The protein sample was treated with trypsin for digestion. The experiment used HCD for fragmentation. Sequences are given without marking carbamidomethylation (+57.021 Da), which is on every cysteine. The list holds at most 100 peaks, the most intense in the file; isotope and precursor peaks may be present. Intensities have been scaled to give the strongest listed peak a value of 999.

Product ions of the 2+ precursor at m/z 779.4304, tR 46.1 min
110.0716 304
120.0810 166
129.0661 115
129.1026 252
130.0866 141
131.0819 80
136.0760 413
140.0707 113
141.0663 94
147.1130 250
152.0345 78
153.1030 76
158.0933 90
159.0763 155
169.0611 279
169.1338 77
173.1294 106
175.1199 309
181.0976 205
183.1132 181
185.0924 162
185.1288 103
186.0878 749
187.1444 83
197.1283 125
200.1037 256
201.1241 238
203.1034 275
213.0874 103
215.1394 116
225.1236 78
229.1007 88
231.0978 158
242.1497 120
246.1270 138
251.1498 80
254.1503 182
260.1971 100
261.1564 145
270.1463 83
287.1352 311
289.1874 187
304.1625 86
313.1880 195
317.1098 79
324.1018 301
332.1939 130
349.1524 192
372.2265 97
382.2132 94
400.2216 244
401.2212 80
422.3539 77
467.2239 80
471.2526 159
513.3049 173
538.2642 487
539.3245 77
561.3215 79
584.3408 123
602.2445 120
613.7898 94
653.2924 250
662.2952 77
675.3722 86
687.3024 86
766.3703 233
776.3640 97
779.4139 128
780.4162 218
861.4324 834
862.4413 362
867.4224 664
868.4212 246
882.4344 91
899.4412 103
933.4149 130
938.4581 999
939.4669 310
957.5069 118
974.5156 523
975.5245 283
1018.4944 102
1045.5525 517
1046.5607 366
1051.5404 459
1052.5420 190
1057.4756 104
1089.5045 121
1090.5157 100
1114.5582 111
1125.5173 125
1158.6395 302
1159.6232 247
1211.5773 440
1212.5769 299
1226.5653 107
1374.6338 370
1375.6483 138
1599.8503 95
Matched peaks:
  147.1130 y1
  260.1971 y2
  561.3215 y5
  675.3722 y6
  861.4324 y8
  974.5156 y9
  1045.5525 y10
  1158.6395 y11
  201.1241 b2
  400.2216 b4
  513.3049 b5
  584.3408 b6
  129.1026 y1-H2O
  130.0866 y1-NH3
  183.1132 b2-H2O
  254.1503 b3-H2O
  382.2132 b4-H2O
  173.1294 a2
  372.2265 a4
  242.1497 internal-ALG
  287.1352 internal-SAQ
  313.1880 internal-AQL
  317.1098 internal-NSD
  401.2212 b4 isotope
  862.4413 y8 isotope
  975.5245 y9 isotope
  1046.5607 y10 isotope
Likeliest peptide: LSAQLALGENSDVIK, high
Calculated monoisotopic mass: 1556.8410 Da | Share of listed intensity explained: 31% | Cleavages seen: 9 of 14 | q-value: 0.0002 | Precursor neutral mass: 1556.846 Da | Stretches of unproven order: L1-S2, A3-Q4, G8-E9, S11-V13